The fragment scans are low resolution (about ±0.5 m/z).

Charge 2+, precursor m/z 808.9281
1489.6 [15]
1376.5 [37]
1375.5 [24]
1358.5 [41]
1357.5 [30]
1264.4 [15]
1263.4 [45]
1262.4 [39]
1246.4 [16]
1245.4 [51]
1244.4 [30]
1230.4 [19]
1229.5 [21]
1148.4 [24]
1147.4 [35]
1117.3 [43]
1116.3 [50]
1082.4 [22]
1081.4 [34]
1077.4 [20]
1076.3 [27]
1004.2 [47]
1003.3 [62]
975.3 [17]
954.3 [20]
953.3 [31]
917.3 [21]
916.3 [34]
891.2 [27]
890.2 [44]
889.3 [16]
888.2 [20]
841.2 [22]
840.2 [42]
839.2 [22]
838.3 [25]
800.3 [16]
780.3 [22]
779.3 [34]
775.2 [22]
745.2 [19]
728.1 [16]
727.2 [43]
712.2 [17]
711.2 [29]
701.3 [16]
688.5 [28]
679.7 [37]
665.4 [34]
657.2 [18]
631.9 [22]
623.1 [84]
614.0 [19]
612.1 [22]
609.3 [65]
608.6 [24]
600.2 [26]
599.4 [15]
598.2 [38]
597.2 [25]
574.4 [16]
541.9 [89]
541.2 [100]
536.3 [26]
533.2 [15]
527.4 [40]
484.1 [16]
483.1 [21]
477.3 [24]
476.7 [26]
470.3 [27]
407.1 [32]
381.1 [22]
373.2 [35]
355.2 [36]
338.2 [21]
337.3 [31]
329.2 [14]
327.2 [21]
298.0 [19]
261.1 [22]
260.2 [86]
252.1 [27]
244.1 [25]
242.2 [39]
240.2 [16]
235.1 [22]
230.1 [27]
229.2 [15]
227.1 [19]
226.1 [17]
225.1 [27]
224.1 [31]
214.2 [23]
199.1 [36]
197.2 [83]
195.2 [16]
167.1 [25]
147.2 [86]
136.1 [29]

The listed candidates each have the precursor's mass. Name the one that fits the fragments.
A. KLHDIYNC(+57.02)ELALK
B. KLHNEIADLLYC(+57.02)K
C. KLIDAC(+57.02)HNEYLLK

Pick C, KLIDAC(+57.02)HNEYLLK. Counting the matched b and y ions gives 8 for A, 8 for B and 27 for C.

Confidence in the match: 99%
What each peak is: 147.2 [y1]; 260.2 [y2]; 373.2 [y3]; 536.3 [y4]; 665.4 [y5]; 779.3 [y6]; 916.3 [y7]; 1076.3 [y8]; 1147.4 [y9]; 574.4 [y9^2]; 1262.4 [y10]; 631.9 [y10^2]; 1375.5 [y11]; 688.5 [y11^2]; 745.2 [y12^2]; 242.2 [b2]; 355.2 [b3]; 470.3 [b4]; 541.2 [b5]; 701.3 [b6]; 838.3 [b7]; 1081.4 [b9]; 1357.5 [b11]; 224.1 [b2-18]; 337.3 [b3-18]; 214.2 [a2]; 327.2 [a3]; 136.1 [immonium Y]; 917.3 [y7+i]; 1077.4 [y8+i]; 1082.4 [b9+i]; 1148.4 [y9+i]